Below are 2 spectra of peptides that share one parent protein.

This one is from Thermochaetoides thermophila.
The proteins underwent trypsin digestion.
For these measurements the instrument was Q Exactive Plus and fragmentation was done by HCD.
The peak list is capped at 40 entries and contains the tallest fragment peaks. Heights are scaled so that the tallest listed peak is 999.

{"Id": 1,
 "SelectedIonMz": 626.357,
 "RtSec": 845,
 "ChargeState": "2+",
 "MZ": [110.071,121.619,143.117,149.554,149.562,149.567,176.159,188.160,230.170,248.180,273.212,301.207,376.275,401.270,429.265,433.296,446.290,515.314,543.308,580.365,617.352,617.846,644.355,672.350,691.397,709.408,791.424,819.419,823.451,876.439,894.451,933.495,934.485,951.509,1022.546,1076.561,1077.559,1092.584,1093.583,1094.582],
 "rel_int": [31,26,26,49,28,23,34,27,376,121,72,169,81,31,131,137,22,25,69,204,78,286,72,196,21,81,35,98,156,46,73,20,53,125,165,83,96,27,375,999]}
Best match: [TMT6plex]-AQNEFGK[TMT6plex] (almost certain, 99%)
Assignments: 376.28 is y1 +K[TMT6plex]; 433.30 is y2 +G; 580.37 is y3 +F; 709.41 is y4 +E; 823.45 is y5 +N; 951.51 is y6 +Q; 301.21 is b1 +[TMT6plex]-A; 429.27 is b2 +Q; 543.31 is b3 +N; 672.35 is b4 +E; 819.42 is b5 +F; 876.44 is b6 +G; 691.40 is y4-H2O; 933.50 is y6-H2O; 934.49 is y6-NH3; 273.21 is a1; 401.27 is a2; 515.31 is a3; 644.36 is a4; 791.42 is a5; 617.35 is parent-H2O++; 617.85 is parent-NH3++; 230.17 is cleaved tag

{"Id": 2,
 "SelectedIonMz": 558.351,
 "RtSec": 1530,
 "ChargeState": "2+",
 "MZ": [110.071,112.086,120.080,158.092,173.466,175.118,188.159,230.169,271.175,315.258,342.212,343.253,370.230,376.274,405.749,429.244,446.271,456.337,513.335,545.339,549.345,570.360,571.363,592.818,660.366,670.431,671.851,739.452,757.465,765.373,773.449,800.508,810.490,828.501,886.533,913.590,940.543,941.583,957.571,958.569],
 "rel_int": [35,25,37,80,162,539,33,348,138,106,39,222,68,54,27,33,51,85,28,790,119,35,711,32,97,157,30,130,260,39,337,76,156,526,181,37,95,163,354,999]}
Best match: [TMT6plex]-LLDVSAIR (almost certain, 99%)
Assignments: 175.12 is y1 +R; 446.27 is y4 +SAI; 545.34 is y5 +V; 660.37 is y6 +D; 773.45 is y7 +L; 343.25 is b1 +[TMT6plex]-L; 456.34 is b2 +L; 571.36 is b3 +D; 670.43 is b4 +V; 757.47 is b5 +S; 828.50 is b6 +A; 941.58 is b7 +I; 158.09 is y1-NH3; 271.18 is y2-NH3; 342.21 is y3-NH3; 429.24 is y4-NH3; 739.45 is b5-H2O; 810.49 is b6-H2O; 315.26 is a1; 800.51 is a6; 913.59 is a7; 549.35 is parent-H2O++; 112.09 is imm. R-NH3; 230.17 is cleaved tag

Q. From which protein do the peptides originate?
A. Gylcosyl hydrolase 115 C-terminal domain-containing protein (CTHT_0018210, G0S2R7, Chaetomium thermophilum).

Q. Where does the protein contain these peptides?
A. LLDVSAIR (145-152), AQNEFGK (317-323).

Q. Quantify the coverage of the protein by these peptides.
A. The peptides cover 15 of the 1073 residues, i.e. 1%.